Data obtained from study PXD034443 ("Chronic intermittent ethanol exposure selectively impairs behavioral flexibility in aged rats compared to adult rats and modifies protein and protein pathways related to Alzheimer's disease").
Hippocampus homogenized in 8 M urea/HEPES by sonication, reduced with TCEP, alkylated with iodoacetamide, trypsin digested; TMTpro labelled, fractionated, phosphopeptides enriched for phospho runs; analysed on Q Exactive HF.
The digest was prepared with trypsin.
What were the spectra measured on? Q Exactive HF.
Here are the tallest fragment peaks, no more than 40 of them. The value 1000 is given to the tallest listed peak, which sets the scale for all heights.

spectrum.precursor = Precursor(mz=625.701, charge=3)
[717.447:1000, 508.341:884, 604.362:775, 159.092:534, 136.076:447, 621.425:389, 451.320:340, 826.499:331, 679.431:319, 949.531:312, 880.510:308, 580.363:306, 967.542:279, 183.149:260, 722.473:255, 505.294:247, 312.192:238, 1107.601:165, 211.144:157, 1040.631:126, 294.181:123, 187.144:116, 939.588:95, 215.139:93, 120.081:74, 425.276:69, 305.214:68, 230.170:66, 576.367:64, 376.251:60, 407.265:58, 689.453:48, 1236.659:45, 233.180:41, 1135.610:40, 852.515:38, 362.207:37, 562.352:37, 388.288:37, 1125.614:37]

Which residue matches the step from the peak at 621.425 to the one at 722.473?
The gap equals 101.048 and corresponds to threonine (T), which has a residue mass of 101.048.

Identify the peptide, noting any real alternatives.
  (+304.21)-AEVIYSWTLGK(+304.21) - very high, 99%

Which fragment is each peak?
136.076 immonium Y; 159.092 immonium W; 187.144 int TL-CO; 215.139 int TL; 305.214 whole tag; 376.251 b1; 451.320 y1; 505.294 b2; 508.341 y2; 576.367 a3; 604.362 b3; 621.425 y3; 689.453 a4; 717.447 b4; 722.473 y4; 852.515 a5; 880.510 b5; 949.531 b6-H2O; 967.542 b6; 1135.610 b7-H2O; 1236.659 b8-H2O